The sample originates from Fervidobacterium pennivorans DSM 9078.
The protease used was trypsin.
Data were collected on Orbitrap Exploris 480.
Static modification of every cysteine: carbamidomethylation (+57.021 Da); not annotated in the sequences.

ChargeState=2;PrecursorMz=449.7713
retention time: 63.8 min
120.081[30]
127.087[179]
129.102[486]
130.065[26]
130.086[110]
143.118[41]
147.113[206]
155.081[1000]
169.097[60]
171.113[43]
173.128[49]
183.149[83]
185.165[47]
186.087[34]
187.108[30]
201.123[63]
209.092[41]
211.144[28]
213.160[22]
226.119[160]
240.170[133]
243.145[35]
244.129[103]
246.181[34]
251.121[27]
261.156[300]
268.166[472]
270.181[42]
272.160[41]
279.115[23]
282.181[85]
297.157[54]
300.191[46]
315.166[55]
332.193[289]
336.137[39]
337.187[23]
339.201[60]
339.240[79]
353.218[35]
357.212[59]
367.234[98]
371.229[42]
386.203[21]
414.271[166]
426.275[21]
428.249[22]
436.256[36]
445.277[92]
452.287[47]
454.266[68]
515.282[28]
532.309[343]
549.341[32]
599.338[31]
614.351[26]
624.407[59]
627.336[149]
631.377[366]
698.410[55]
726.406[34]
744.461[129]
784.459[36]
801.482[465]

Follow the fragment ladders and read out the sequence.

The precursor is at m/z 449.7713, its charge is 2+, and its neutral mass is 897.528 Da.

Reading from the C-terminal end, the y series starts at water plus a proton (19.018):
y1 147.113: +128.095 = K
y2 261.156: +114.043 = N
y3 332.193: +71.037 = A
y4 445.277: +113.084 = L/I
y5 532.309: +87.032 = S
y6 631.377: +99.068 = V
y7 744.461: +113.084 = L/I
y8 801.482: +57.021 = G
What is left from the last y ion to MH+: 97.05 = P

b series | from N-terminus | start H+ (1.007):
b2 155.081: +154.074 = a gap that fits G + P (order open)
b3 268.166: +113.085 = L/I
b4 367.234: +99.068 = V
b5 454.266: +87.032 = S

Calculated mass 897.528 Da; matched peptide PGIVSIANK. Note that the steps do not separate L from I.

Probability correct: 0.99
Fragment matches:
147.11  y1+
261.16  y2+
332.19  y3+
445.28  y4+
532.31  y5+
631.38  y6+
744.46  y7+
801.48  y8+
155.08  b2+
268.17  b3+
367.23  b4+
454.27  b5+
129.10  y1-H2O+
130.09  y1-NH3+
243.15  y2-H2O+
244.13  y2-NH3+
315.17  y3-NH3+
428.25  y4-NH3+
515.28  y5-NH3+
614.35  y6-NH3+
784.46  y8-NH3+
436.26  b5-H2O+
549.34  b6-H2O+
127.09  a2+
240.17  a3+
339.24  a4+
143.12  GI-CO internal
169.10  VS-H2O internal
171.11  GI internal
173.13  SI-CO internal
185.17  IV-CO internal
186.09  AN internal
187.11  VS internal
201.12  SI internal
213.16  IV internal
270.18  GIV internal
272.16  SIA internal
282.18  IVS-H2O internal
300.19  IVS internal
357.21  GIVS internal
371.23  VSIA internal
386.20  SIAN internal